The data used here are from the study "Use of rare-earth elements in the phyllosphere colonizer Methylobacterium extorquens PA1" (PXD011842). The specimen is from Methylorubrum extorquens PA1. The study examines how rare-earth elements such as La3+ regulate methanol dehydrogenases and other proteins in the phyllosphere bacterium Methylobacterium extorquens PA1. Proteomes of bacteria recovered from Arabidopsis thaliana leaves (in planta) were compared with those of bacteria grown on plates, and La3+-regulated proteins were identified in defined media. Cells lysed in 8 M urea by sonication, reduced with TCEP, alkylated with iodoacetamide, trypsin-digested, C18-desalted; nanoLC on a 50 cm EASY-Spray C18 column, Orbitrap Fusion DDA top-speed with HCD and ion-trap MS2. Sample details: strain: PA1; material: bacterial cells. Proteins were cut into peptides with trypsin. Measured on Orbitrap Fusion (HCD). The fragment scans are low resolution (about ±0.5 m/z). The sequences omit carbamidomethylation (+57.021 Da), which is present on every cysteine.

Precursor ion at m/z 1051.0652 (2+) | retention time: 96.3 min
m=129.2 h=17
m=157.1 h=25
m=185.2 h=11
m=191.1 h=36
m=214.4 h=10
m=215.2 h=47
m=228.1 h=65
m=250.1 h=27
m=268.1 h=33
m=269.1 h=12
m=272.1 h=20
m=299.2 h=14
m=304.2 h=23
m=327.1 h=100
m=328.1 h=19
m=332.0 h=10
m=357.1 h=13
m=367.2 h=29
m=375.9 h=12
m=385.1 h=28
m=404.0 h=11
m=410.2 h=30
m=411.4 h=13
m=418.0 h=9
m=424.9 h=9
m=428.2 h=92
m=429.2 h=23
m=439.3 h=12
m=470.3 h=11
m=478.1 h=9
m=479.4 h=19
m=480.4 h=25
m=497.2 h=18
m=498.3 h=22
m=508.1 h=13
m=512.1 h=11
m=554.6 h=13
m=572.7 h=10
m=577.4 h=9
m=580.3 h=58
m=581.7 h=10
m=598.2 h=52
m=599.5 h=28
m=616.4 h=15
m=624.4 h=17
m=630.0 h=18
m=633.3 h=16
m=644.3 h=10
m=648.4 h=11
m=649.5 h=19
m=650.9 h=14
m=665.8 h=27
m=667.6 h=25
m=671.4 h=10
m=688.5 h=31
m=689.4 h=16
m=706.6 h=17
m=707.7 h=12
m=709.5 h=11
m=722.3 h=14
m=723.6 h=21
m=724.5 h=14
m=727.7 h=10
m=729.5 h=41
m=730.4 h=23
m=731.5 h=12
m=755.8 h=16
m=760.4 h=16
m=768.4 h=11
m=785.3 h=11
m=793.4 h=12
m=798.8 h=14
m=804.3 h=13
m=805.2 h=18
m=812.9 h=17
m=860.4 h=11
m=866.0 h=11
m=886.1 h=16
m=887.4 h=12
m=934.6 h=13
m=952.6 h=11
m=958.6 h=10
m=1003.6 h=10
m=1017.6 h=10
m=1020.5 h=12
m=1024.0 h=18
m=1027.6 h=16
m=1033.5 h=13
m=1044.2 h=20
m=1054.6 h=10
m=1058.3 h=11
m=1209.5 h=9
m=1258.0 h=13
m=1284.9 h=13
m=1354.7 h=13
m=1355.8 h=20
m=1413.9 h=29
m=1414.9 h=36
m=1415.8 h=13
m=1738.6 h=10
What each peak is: 191.1 (y_2 +TA), 304.2 (y_3 +L), 688.5 (y_7), 649.5 (y_13(2+)), 1354.7 (y_14 +G), 157.1 (b_1 +[+43.0058]-I), 228.1 (b_2 +A), 327.1 (b_3 +V), 428.2 (b_4 +T), 616.4 (b_6 +ST), 804.3 (b_8 +MG), 958.6 (b_10 +PG), 1027.6 (y_10-17), 410.2 (b_4-18), 497.2 (b_5-18), 598.2 (b_6-18), 729.5 (b_7-18), 129.2 (a_1), 299.2 (a_3), 429.2 (b_4 13C), 689.4 (y_7 13C), 730.4 (b_7-18 13C)
Match: [+43.0058]-IAVTSTMGPGVKVEPSTVLTA
Probability: 90%
Elemental formula: C91H157N23O31S
Monoisotopic mass: 2100.1137 Da
Precursor error: +1.0 ppm
Explained intensity: 35%
Bond coverage: 11 of 20
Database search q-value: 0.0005
Source protein: Large ribosomal subunit protein uL1 (rplA, A9W8M1)
Location: 212-232
Species: Methylorubrum extorquens